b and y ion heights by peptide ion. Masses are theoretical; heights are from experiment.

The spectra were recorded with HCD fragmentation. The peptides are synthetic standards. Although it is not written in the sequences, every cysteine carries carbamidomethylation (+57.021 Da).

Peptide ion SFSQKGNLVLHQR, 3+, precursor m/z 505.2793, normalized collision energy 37
175.119 25 y(1)
220.622 14 y(3)++
235.108 21 b(2)
277.164 7 y(4)++
303.178 22 y(2)
322.140 3 b(3)
326.698 2 y(5)++
375.182 1 b(7)++
431.725 1 b(8)++
440.236 61 y(3)
468.772 4 y(8)++
532.820 17 y(9)++
553.320 100 y(4)
578.293 2 b(5)
596.849 1 y(10)++
640.365 8 y(11)++
652.389 35 y(5)
749.358 15 b(7)
765.473 9 y(6)
862.442 9 b(8)
879.516 8 y(7)
936.537 30 y(8)
961.510 1 b(9)
1064.632 11 y(9)

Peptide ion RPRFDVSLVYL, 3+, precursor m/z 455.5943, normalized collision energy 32
132.102 37 y(1)
295.165 23 y(2)
336.682 20 b(5)++
386.217 3 b(6)++
429.733 42 b(7)++
486.275 100 b(8)++
535.809 72 b(9)++
617.341 9 b(10)++
858.458 2 b(7)
971.542 11 b(8)
1070.611 4 b(9)

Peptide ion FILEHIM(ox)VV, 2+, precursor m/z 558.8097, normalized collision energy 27
118.086 8 y(1)
217.155 17 y(2)
261.160 39 b(2)
364.190 3 y(3)
374.244 3 b(3)
377.218 2 b(6)++
428.733 1 y(7)++
450.736 35 b(7)++
477.274 2 y(4)
485.276 1 y(8)++
500.270 9 b(8)++
503.286 1 b(4)
614.333 7 y(5)
743.376 11 y(6)
753.429 9 b(6)
856.460 100 y(7)
900.465 40 b(7)
969.544 8 y(8)
999.533 16 b(8)

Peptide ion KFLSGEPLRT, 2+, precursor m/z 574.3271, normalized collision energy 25
120.066 2 y(1)
276.167 46 y(2)
276.171 46 b(2)
380.203 1 y(7)++
380.205 1 b(7)++
389.251 32 y(3)
389.255 32 b(3)
436.745 2 y(8)++
436.747 2 b(8)++
476.287 11 b(4)
486.303 45 y(4)
510.280 7 y(9)++
514.798 26 b(9)++
533.308 4 b(5)
615.346 7 y(5)
662.351 18 b(6)
672.367 34 y(6)
759.400 77 y(7)
759.404 77 b(7)
872.484 100 y(8)
872.488 100 b(8)
1019.552 85 y(9)

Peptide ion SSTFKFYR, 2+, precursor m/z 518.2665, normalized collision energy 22
175.071 13 b(2)
175.119 12 y(1)
276.119 12 b(3)
307.176 3 y(4)++
338.182 12 y(2)
380.711 15 y(5)++
423.187 8 b(4)
431.235 100 y(6)++
474.751 31 y(7)++
485.251 54 y(3)
551.282 6 b(5)
613.346 48 y(4)
698.351 7 b(6)
760.414 33 y(5)
861.462 22 y(6)

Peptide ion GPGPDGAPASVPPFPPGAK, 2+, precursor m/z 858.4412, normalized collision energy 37
147.113 2 y(1)
155.081 10 b(2)
212.103 5 b(3)
218.150 2 y(2)
275.171 4 y(3)
309.156 3 b(4)
372.224 29 y(4)
424.183 11 b(5)
469.277 100 y(5)
481.204 4 b(6)
552.241 7 b(7)
616.345 7 y(6)
618.343 2 y(13)++
713.398 7 y(7)
807.363 2 b(10)
810.451 92 y(8)
906.432 7 b(11)
909.519 3 y(9)
996.551 2 y(10)
1067.588 2 y(11)
1164.641 13 y(12)
1504.779 2 y(16)

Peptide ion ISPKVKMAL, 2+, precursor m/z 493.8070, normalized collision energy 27
132.102 7 y(1)
201.123 18 b(2)
203.139 8 y(2)
393.749 100 y(7)++
428.260 6 b(8)++
437.265 36 y(8)++
462.274 6 y(4)
561.343 9 y(5)
689.438 5 y(6)
786.491 38 y(7)
855.512 3 b(8)
873.523 6 y(8)